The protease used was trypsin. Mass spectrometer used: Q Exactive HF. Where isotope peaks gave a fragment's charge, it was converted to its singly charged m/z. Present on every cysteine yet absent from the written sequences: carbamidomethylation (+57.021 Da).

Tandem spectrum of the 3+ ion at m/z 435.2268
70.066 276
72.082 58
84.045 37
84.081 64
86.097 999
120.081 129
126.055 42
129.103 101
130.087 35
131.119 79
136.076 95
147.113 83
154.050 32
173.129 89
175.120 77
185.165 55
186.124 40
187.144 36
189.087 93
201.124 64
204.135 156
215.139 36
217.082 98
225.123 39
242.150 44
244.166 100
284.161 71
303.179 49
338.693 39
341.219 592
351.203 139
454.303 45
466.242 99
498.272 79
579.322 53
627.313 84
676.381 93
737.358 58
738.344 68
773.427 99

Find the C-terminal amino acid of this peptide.
R, that is, arginine.

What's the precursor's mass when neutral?
1302.659 Da. Working: subtract the proton mass 1.00728 from the m/z, then multiply by 3.

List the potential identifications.
SEISNPPLYGAR 99%

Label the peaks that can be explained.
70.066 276 imm P
72.082 58 unknown
84.045 37 imm E-H2O
84.081 64 unknown
86.097 999 imm L/I
120.081 129 unknown
126.055 42 unknown
129.103 101 unknown
130.087 35 unknown
131.119 79 unknown
136.076 95 imm Y
147.113 83 unknown
154.050 32 unknown
173.129 89 int(IS-CO)
175.120 77 y1
185.165 55 unknown
186.124 40 unknown
187.144 36 unknown
189.087 93 a2
201.124 64 int(IS)
204.135 156 unknown
215.139 36 unknown
217.082 98 b2
225.123 39 unknown
242.150 44 unknown
244.166 100 unknown
284.161 71 unknown
303.179 49 y3
338.693 39 y6^2
341.219 592 unknown
351.203 139 unknown
454.303 45 unknown
466.242 99 y4
498.272 79 unknown
579.322 53 y5
627.313 84 unknown
676.381 93 y6
737.358 58 unknown
738.344 68 unknown
773.427 99 y7